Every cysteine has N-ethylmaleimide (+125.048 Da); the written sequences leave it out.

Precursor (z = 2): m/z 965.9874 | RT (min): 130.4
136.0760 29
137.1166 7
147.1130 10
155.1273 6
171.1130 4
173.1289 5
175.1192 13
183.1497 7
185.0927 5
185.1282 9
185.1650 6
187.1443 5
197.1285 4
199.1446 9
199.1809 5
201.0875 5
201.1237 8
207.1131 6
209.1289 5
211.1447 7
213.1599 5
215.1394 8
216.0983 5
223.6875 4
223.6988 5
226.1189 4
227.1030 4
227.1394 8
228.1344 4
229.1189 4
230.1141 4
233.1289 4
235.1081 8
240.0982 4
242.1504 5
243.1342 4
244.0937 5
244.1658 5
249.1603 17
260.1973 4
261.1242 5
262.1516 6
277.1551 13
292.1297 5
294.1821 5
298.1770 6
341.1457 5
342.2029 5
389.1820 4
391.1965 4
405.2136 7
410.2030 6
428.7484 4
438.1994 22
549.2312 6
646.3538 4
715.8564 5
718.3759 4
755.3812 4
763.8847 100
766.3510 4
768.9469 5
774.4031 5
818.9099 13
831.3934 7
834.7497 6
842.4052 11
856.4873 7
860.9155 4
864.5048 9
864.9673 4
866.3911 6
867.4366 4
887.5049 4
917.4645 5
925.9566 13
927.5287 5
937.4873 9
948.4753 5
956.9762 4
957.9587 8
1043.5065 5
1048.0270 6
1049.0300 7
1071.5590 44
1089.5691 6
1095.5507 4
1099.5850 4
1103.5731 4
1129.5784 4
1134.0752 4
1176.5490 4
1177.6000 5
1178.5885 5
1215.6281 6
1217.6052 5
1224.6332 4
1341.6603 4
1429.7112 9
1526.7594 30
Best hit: YLQPPNEW[+15.9949]IQAALESR, 75%; else something else, 25%
Observed mass: 1929.960 Da
Ion assignments: 175.1192 [y1 +R], 262.1516 [y2 +S], 391.1965 [y3 +E], 646.3538 [y6 +AAL], 1089.5691 [y9 +W[+15.9949]IQ], 1429.7112 [y12 +PNE], 1526.7594 [y13 +P], 763.8847 [y13++], 277.1551 [b2 +YL], 405.2136 [b3 +Q], 842.4052 [b7], 1071.5590 [y9-H2O], 818.9099 [y14-H2O++], 249.1603 [a2], 956.9762 [p-H2O++], 185.1282 [AL internal], 215.1394 [LE-CO internal], 216.0983 [NE-CO internal], 226.1189 [QP internal], 242.1504 [LQ internal], 243.1342 [LE internal], 244.0937 [NE internal], 341.1457 [PNE internal], 438.1994 [PPNE internal], 136.0760 [imm(Y)]

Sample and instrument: This one is from Drosophila melanogaster. Protein digestion was performed with trypsin. MS/MS on Q Exactive Plus, fragmentation by HCD.